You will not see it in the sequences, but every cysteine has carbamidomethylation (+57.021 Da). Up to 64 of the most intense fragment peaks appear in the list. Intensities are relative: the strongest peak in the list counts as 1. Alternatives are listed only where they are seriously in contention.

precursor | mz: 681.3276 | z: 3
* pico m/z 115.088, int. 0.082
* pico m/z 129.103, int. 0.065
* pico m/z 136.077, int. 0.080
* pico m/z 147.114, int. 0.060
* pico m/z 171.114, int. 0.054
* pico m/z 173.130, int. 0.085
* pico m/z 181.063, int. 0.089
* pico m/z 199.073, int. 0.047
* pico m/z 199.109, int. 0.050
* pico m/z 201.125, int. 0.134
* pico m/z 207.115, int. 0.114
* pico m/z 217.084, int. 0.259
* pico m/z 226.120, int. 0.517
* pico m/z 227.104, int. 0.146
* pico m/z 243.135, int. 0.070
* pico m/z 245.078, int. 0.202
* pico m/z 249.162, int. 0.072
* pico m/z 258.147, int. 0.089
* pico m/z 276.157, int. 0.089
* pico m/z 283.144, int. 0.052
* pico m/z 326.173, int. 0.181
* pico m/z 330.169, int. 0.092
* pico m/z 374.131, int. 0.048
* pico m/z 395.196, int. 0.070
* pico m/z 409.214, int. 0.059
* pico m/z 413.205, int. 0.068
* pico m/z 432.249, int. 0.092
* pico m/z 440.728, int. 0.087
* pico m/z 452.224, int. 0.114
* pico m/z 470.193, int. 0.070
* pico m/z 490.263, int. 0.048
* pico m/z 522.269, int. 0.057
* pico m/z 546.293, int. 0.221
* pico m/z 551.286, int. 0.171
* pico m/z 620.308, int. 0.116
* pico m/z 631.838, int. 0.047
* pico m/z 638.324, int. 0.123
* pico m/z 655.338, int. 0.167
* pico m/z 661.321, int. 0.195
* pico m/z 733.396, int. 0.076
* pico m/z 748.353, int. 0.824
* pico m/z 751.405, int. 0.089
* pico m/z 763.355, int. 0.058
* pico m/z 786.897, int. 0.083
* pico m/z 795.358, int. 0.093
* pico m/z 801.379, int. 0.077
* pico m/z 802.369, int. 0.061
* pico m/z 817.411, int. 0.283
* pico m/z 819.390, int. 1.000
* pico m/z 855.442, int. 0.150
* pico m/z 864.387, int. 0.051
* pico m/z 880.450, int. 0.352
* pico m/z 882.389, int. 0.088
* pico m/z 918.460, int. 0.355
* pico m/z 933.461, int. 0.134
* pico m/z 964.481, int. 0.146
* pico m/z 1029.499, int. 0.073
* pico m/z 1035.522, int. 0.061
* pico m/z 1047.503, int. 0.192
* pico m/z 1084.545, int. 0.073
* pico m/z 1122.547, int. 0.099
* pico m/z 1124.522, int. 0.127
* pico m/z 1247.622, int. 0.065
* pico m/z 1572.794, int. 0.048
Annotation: y1+ = 147.114 | y2+ = 276.157 | y4+ = 432.249 | y5+ = 546.293 | y6+ = 661.321 | y7+ = 748.353 | y8+ = 819.390 | y9+ = 918.460 | y10+ = 1047.503 | y12+ = 1247.622 | y15+ = 1572.794 | y15++ = 786.897 | b2+ = 245.078 | b4+ = 470.193 | b7+ = 795.358 | b8+ = 882.389 | b10+ = 1124.522 | y1-H2O+ = 129.103 | y2-H2O+ = 258.147 | y8-H2O+ = 801.379 | y8-NH3+ = 802.369 | y10-H2O+ = 1029.499 | b8-H2O+ = 864.387 | a2+ = 217.084 | int. VA = 171.114 | int. SL-CO = 173.130 | int. EP-CO = 199.109 | int. SL = 201.125 | int. PQ = 226.120 | int. EP = 227.104 | int. LE = 243.135 | int. PEV = 326.173 | int. SLE = 330.169 | int. SDNG = 374.131 | int. PEVS = 413.205 | int. PQPEV = 551.286 | int. PQPEVS = 638.324 | int. PEVSLE = 655.338
Interpretation: DEPQPEVSLEVASDNGVEK (confident, 99%)
Modifications: none
Chemical formula: C85H136N22O36
Calculated monoisotopic mass: 2040.9488 Da
Bonds covered: 13 of 18
Protein: Interferon-inducible GTPase 5 (IRGC, Q6NXR0)
Protein's organism: Homo sapiens
Stretches of unproven order: D1-E2, P3-Q4, P5-V7, G16-V17

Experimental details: Organism of origin: Homo sapiens. Ion dissociation was performed by HCD.